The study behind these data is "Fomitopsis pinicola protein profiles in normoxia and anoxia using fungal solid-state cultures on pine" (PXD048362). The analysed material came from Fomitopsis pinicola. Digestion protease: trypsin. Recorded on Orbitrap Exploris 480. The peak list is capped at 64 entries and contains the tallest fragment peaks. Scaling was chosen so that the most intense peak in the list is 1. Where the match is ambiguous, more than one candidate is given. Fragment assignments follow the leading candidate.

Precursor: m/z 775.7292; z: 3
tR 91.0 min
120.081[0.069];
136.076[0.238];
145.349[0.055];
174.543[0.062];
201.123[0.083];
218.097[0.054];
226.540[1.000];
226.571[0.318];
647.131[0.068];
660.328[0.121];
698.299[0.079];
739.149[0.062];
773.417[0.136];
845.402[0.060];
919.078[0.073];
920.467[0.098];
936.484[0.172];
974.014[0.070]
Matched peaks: 136.076 imm. Y, 936.484 y7, 773.417 y6, 660.328 y5, 920.467 b9, 201.123 b2
Putative peptide: VTGGTLDYLINNGAYIELENR
Conf.: 90%
PTMs: none
Error: +0.4 ppm
Intensity explained: 30%
Cleavages seen: 5 of 20
From protein: NAD-binding protein (FOMPIDRAFT_161484, S8EE36)
Protein positions: 75-95
Measured neutral mass: 2324.166 Da
Residues whose order the peaks leave open: V1-T2, G3-L9, I10-A14, E17-R21